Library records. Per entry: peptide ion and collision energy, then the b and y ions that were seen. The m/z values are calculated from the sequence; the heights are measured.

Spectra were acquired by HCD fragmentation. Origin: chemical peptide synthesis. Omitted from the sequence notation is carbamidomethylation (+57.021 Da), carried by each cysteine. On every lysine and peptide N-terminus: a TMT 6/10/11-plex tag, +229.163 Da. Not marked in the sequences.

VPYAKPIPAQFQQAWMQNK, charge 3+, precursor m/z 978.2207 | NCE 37
<pre>
329.239/100 [b1]
614.397/45 [b7++]
749.418/44 [y4]
935.497/37 [y5]
509.328/32 [b5++]
376.276/30 [y1]
618.377/30 [y3]
490.319/26 [y2]
1006.534/20 [y6]
762.471/18 [b10++]
1017.650/15 [b5]
698.442/11 [b9++]
900.035/11 [b12++]
1134.593/11 [y7]
1227.786/11 [b7]
660.392/10 [b4]
999.582/10 [b14++]
964.064/9 [b13++]
557.855/8 [b6++]
589.355/7 [b3]
836.005/5 [b11++]
1705.868/5 [y12]
</pre>

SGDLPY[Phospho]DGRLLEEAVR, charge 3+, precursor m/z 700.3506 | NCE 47
<pre>
489.251/100 [b3]
175.119/60 [y1]
602.335/26 [b4]
521.804/25 [y9++]
345.224/19 [y3]
474.267/15 [y4]
603.310/15 [y5]
716.394/14 [y6]
829.478/12 [y7]
317.202/7 [b1]
374.224/6 [b2]
274.187/5 [y2]
699.387/4 [b5]
635.787/3 [b9++]
749.359/3 [y12++]
493.293/2 [y8++]
579.317/2 [y10++]
805.901/2 [y13++]
1057.444/2 [b7]
748.871/1 [b11++]
877.914/1 [b13++]
942.417/1 [b6]
</pre>

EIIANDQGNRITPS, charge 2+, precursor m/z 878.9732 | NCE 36
<pre>
359.213/100 [b1]
472.297/74 [b2]
872.458/58 [y8]
585.381/52 [b3]
885.488/51 [b6]
670.860/32 [b10++]
203.103/30 [y2]
656.418/24 [b4]
777.925/21 [b12++]
1172.565/20 [y11]
1285.650/14 [y12]
770.461/12 [b5]
304.150/10 [y3]
1101.528/9 [y10]
1398.734/9 [y13]
727.402/8 [b11++]
1013.547/7 [b7]
744.400/6 [y7]
987.485/5 [y9]
573.336/3 [y5]
826.452/3 [b13++]
1070.568/3 [b8]
1184.611/3 [b9]
687.378/2 [y6]
</pre>

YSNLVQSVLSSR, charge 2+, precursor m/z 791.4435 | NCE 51
<pre>
594.308/100 [b3]
707.393/60 [b4]
175.119/41 [y1]
393.234/33 [b1]
480.266/29 [b2]
806.461/18 [b5]
262.151/10 [y2]
462.267/10 [y4]
349.183/8 [y3]
934.520/5 [b6]
648.367/4 [y6]
561.336/3 [y5]
776.426/3 [y7]
875.495/2 [y8]
1021.552/1 [b7]
</pre>

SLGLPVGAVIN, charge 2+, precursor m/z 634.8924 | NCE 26
<pre>
924.572/100 [b8]
1023.640/97 [b9]
600.392/39 [b4]
246.145/34 [y2]
853.534/21 [b7]
796.513/18 [b6]
133.061/13 [y1]
669.393/6 [y7]
345.213/2 [y3]
487.308/2 [b3]
1136.724/2 [b10]
</pre>